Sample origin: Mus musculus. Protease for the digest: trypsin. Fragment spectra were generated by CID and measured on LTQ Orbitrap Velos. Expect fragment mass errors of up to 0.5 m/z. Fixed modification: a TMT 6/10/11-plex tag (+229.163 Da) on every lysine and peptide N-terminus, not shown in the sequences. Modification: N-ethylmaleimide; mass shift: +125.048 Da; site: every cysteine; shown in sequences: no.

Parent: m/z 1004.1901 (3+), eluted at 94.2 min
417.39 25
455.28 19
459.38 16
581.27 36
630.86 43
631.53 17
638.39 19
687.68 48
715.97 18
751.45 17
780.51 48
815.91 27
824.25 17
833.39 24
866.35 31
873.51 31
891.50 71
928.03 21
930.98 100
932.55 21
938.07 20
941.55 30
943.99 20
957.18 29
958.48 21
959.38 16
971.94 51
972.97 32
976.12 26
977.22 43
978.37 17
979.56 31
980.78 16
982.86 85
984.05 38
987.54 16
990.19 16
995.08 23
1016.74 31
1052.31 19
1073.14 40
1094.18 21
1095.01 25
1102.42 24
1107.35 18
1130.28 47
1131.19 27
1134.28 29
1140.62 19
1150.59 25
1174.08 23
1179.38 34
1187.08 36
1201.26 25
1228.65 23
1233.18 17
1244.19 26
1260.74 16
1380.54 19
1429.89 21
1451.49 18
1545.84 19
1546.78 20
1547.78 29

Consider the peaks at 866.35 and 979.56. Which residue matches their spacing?
Gap: 113.21 | Match: leucine or isoleucine (L/I) | Residue mass: 113.08

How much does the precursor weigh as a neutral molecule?
(m/z − 1.00728) × 3 = 3009.548 Da.

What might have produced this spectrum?
MKDWAAVLGEADDGNLDLDM[+15.9949]K
Certainty: 99%

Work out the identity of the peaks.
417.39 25 b3 2+
455.28 19 none
459.38 16 none
581.27 36 b6 2+
630.86 43 b7 2+
631.53 17 none
638.39 19 y3
687.68 48 b8 2+
715.97 18 b9 2+
751.45 17 y4
780.51 48 b10 2+
815.91 27 b11 2+
824.25 17 none
833.39 24 b3
866.35 31 y5
873.51 31 b12 2+
891.50 71 none
928.03 21 none
930.98 100 b13 2+
932.55 21 none
938.07 20 none
941.55 30 none
943.99 20 none
957.18 29 none
958.48 21 none
959.38 16 none
971.94 51 none
972.97 32 none
976.12 26 none
977.22 43 none
978.37 17 none
979.56 31 y6
980.78 16 none
982.86 85 none
984.05 38 none
987.54 16 none
990.19 16 none
995.08 23 none
1016.74 31 b15 2+
1052.31 19 none
1073.14 40 b16 2+
1094.18 21 none
1095.01 25 none
1102.42 24 none
1107.35 18 none
1130.28 47 b17 2+
1131.19 27 none
1134.28 29 none
1140.62 19 none
1150.59 25 y8
1174.08 23 none
1179.38 34 none
1187.08 36 b18 2+
1201.26 25 none
1228.65 23 none
1233.18 17 none
1244.19 26 none
1260.74 16 b7
1380.54 19 y10
1429.89 21 none
1451.49 18 y11
1545.84 19 none
1546.78 20 none
1547.78 29 none